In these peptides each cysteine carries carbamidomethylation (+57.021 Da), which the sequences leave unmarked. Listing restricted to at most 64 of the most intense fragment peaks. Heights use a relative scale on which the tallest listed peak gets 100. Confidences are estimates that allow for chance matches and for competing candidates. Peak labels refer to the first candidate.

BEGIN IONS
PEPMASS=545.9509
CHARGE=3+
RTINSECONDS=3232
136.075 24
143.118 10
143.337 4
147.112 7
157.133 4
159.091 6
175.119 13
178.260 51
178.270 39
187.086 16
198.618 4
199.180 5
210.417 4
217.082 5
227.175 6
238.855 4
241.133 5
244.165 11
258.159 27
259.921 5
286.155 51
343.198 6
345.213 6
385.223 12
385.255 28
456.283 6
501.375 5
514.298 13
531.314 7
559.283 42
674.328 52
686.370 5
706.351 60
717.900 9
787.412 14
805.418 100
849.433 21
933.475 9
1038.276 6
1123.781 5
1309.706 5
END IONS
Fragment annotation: 175.119 is y1, 385.255 is y3, 514.298 is y4, 674.328 is y5, 787.412 is y6, 343.198 is b3, 456.283 is b4, 686.370 is b6, 849.433 is b7, 136.075 is imm Y
Proposed sequence: VDKITEYLCEPLR
ID confidence: 0.99
Competing matches: nothing close
Modifications: only the fixed ones | Chemical formula: C72H118N18O23S | Explained intensity: 25% | Bonds covered: 8 of 12 | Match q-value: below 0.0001 | Precursor neutral mass: 1634.831 Da | Stretches of unproven order: V1-K3, T5-E6, P11-L12

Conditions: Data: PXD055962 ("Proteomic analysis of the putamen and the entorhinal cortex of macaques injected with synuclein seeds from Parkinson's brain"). Putamen and entorhinal cortex patches lysed in RIPA; 5 µg protein short SDS-PAGE, in-gel trypsin digestion, peptide extraction; label-free LC-MS/MS on Orbitrap Fusion Lumos. Sample conditions: organism: Papio (baboon). Protease for the digest: trypsin. Data were collected with HCD fragmentation on Orbitrap Fusion Lumos.